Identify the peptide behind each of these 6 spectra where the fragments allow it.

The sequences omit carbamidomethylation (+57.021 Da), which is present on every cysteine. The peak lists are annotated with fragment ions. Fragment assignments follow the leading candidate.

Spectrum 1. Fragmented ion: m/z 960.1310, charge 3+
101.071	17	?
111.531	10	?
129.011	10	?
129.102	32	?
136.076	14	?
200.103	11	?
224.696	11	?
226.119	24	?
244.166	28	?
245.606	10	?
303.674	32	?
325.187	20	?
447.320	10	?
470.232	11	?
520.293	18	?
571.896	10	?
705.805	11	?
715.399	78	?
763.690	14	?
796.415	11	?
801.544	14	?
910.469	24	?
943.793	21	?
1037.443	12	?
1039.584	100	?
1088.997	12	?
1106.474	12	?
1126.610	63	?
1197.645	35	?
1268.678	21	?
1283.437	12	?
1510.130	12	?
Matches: not identified
Neutral mass: 2877.371 Da

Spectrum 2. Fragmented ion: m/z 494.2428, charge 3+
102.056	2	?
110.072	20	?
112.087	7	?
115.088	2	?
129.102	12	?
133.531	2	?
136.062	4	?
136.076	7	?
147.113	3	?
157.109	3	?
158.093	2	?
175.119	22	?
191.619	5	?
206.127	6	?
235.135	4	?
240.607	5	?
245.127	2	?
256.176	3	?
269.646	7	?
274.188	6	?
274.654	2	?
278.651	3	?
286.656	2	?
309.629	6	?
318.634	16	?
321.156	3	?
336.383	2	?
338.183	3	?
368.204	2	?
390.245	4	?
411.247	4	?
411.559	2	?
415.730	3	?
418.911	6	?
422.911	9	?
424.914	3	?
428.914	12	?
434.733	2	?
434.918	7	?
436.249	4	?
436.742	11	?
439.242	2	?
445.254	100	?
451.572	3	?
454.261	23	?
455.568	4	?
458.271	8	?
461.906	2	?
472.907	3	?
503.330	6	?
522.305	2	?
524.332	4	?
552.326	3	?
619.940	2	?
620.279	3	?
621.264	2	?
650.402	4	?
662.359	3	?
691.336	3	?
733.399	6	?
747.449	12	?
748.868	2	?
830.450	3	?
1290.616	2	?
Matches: no peptide assigned
Neutral mass: 1479.707 Da

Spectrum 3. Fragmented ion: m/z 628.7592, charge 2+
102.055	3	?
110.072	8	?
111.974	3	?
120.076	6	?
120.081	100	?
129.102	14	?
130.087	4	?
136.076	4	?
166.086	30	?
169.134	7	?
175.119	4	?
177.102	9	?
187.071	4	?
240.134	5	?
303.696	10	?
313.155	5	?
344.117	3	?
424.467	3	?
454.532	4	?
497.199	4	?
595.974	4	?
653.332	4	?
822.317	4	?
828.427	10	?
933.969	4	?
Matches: none found
Neutral mass: 1255.504 Da

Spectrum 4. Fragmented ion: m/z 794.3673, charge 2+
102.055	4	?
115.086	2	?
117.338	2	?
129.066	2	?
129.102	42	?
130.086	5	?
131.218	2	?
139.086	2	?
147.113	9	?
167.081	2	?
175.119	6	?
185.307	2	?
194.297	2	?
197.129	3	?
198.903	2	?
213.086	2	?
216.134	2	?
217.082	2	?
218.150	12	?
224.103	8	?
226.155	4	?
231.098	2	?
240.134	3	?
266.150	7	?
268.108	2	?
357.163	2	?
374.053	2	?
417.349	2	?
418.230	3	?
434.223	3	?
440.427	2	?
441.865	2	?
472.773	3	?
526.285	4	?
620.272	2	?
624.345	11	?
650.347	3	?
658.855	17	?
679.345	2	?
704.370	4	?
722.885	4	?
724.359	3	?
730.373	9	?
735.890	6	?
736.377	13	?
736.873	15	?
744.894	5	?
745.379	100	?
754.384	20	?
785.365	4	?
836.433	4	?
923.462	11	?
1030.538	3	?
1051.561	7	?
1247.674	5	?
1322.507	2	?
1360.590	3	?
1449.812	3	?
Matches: unassigned
Neutral mass: 1586.720 Da

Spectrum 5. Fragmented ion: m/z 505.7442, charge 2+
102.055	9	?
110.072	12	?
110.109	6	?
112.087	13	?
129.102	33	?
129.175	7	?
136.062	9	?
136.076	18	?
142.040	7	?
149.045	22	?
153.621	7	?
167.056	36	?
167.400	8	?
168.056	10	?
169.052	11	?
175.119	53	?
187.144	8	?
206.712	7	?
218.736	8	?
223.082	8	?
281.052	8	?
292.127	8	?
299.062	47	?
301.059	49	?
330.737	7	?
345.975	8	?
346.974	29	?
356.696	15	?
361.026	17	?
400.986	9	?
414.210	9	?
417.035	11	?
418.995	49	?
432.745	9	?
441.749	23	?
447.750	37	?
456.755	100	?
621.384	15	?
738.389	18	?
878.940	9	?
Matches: unknown
Neutral mass: 1009.474 Da

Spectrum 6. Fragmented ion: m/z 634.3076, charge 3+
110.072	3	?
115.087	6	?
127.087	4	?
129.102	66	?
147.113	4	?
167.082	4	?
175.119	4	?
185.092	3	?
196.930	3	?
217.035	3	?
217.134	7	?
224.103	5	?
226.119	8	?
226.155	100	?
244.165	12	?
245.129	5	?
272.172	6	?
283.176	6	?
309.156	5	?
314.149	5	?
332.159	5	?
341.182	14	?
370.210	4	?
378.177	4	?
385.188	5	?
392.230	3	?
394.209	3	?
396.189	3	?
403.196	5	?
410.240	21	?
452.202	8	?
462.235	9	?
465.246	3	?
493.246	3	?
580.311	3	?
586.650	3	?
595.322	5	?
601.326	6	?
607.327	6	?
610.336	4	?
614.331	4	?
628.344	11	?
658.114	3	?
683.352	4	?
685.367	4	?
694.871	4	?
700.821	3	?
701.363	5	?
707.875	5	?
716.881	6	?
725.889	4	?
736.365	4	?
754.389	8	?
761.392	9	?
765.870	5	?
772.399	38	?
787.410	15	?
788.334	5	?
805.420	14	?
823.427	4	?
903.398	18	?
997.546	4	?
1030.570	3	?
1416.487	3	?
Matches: none found
Neutral mass: 1899.901 Da

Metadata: Taxon: Homo sapiens. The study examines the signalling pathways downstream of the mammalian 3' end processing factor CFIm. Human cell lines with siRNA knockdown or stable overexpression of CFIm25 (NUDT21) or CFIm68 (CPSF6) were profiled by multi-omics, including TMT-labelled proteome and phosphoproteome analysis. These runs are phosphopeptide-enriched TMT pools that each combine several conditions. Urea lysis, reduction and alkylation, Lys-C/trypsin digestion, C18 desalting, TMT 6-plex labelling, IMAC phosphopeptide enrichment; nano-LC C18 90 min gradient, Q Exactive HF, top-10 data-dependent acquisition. The instrument used was Q Exactive HF.